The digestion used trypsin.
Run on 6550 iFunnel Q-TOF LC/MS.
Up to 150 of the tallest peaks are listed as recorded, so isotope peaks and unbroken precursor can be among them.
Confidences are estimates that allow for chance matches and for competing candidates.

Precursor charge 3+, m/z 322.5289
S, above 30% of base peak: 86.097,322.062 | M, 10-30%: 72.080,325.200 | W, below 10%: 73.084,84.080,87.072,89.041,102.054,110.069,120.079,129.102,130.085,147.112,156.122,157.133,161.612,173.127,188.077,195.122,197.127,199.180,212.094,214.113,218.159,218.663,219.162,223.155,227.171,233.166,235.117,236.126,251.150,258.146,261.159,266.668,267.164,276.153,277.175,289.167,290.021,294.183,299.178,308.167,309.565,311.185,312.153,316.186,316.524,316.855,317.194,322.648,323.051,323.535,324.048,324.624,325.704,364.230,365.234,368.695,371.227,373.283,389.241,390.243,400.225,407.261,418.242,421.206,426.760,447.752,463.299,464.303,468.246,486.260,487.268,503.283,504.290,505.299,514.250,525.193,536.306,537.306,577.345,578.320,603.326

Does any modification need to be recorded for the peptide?
No, nothing to report.

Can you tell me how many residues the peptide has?
8 residues long.

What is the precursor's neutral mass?
From (m/z − 1.00728) × 3 we get 964.565 Da.

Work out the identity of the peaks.
147.112 -> y1; 276.153 -> y2; 389.241 -> y3; 195.122 -> y3 2+; 503.283 -> y4; 251.150 -> b2; 364.230 -> b3; 463.299 -> b4; 577.345 -> b5; 129.102 -> y1-H2O; 130.085 -> y1-NH3; 258.146 -> y2-H2O; 371.227 -> y3-H2O; 486.260 -> y4-NH3; 418.242 -> y7-NH3 2+; 223.155 -> a2; 316.524 -> precursor-H2O 3+; 316.855 -> precursor-NH3 3+; 72.080 -> Imm-V; 84.080 -> Imm-K-NH3; 86.097 -> Imm-L/I; 102.054 -> Imm-E; 110.069 -> Imm-H; 73.084 -> Imm-V isotope; 365.234 -> b3 isotope; 390.243 -> y3 isotope; 487.268 -> y4-NH3 isotope

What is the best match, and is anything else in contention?
IHIVNLEK (confidence 0.99)